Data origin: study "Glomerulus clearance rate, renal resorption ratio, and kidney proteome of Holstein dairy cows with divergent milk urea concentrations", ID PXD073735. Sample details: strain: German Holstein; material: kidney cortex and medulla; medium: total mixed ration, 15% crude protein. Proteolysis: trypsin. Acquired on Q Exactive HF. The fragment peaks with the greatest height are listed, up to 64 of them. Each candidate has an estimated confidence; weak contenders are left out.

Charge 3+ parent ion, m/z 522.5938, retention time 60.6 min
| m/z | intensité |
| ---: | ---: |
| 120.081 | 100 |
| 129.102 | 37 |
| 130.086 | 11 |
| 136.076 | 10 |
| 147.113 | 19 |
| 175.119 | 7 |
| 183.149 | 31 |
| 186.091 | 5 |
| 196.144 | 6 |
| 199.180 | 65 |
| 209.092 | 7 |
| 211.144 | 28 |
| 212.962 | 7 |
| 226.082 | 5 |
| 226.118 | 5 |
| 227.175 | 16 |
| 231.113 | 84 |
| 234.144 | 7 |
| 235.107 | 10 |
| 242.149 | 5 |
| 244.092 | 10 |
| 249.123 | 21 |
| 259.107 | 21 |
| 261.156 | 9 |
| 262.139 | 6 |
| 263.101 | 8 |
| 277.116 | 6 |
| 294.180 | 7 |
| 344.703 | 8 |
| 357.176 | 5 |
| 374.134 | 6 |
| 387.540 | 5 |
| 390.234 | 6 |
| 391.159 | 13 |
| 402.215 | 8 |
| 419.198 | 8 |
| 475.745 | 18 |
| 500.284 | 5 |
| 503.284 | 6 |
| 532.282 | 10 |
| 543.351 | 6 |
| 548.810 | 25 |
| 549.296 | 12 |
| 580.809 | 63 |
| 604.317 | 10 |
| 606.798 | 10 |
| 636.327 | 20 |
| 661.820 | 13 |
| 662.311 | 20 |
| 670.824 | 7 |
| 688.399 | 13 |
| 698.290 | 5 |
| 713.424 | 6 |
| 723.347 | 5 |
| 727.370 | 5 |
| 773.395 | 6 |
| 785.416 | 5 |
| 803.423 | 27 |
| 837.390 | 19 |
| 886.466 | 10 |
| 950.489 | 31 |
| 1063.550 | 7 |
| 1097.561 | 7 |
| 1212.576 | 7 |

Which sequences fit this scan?
EFEPLLNWM(ox)KDK, confident, 99%

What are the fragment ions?
mz,ion
120.081,Imm-F
129.102,y1-H2O
130.086,y1-NH3
147.113,y1
249.123,a2
259.107,b2-H2O
262.139,y2
277.116,b2
387.540,y9+++
390.234,y3
419.198,y6++
475.745,y7++
500.284,y8-CH4SO++
532.282,y8++
548.810,y9-CH4SO++
580.809,y9++
636.327,y10-H2O++
723.347,y5
773.395,y6-CH4SO
837.390,y6
1063.550,y8